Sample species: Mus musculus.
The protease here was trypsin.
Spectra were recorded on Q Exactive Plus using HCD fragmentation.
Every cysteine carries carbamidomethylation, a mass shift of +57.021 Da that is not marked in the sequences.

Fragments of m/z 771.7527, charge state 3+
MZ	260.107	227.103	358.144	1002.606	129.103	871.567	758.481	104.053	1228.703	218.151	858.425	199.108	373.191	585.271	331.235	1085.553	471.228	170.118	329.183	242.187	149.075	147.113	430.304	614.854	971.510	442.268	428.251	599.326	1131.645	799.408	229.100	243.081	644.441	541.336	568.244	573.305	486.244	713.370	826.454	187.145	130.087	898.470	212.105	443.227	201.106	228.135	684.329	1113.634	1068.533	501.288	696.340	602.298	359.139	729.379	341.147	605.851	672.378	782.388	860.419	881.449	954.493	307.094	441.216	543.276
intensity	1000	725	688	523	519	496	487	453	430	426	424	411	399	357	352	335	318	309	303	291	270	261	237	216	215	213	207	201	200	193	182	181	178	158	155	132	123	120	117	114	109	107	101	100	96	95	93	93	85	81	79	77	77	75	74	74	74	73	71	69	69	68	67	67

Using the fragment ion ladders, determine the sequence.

Precursor at m/z 771.7527 and 3+, hence neutral mass 2312.236 Da.

From a start of water plus a proton (19.018), the y ions read from the C-terminal end:
y1 147.113: +128.095 = K
y2 218.151: +71.038 = A
y3 331.235: +113.084 = L/I
y4 430.304: +99.069 = V
y(n) 644.441: +214.137 = a gap, perhaps L/I + T
y(n) 758.481: +114.040 = N
y(n) 871.567: +113.086 = L/I
y(n) 1002.606: +131.039 = M
y(n) 1131.645: +129.039 = E
y(n) 1228.703: +97.058 = P
From the final y ion to the whole peptide (MH+): 1084.54 = residues not identified by this step

b series (read from the N-terminus; start 1.007, a proton):
b2 260.107: +259.100 = a gap, perhaps C(+57.02) + V, or M + Q
b3 373.191: +113.084 = L/I
b4 501.288: +128.097 = K
b6 729.379: +228.091 = a gap, perhaps M + P, or N + N
b7 858.425: +129.046 = E
b8 971.510: +113.085 = L/I
b9 1085.553: +114.043 = N

Partial sequence: <gap 259.100>LK<gap 228.091>ELNPEMLN<gap 214.137>VLAK. L stands for leucine or isoleucine, which have the same mass.

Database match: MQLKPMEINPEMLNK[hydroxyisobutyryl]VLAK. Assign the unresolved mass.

259.100: MQ, 259.099 by calculation
228.091: PM, 228.093 by calculation
214.137: K[hydroxyisobutyryl], 214.132 by calculation
Calculated mass 2312.231 Da; observed 2312.236 Da.

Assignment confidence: 0.90
Matched peaks:
- 104.05: M immonium
- 129.10: y1-H2O
- 130.09: y1-NH3
- 147.11: y1
- 199.11: PE-CO internal
- 201.11: PM-CO internal
- 212.11: NP internal
- 218.15: y2
- 227.10: PE internal
- 228.14: IN internal
- 229.10: PM internal
- 242.19: LK internal
- 243.08: b2-NH3
- 260.11: b2
- 329.18: NK[hydroxyisobutyryl] internal
- 331.24: y3
- 341.15: NPE internal
- 358.14: PME internal
- 373.19: b3
- 428.25: NK[hydroxyisobutyryl]V internal
- 430.30: y4
- 442.27: LNK[hydroxyisobutyryl] internal
- 471.23: PMEI internal
- 501.29: b4
- 541.34: LNK[hydroxyisobutyryl]V internal
- 543.28: b9++
- 573.31: MLNK[hydroxyisobutyryl] internal
- 585.27: PMEIN internal
- 605.85: y10-H2O++
- 614.85: y10++
- 644.44: y5
- 729.38: b6
- 758.48: y6
- 799.41: PEMLNK[hydroxyisobutyryl] internal
- 858.43: b7
- 871.57: y7
- 898.47: y15-NH3++
- 971.51: b8
- 1002.61: y8
- 1068.53: b9-NH3
- 1085.55: b9
- 1113.63: y9-H2O
- 1131.65: y9
- 1228.70: y10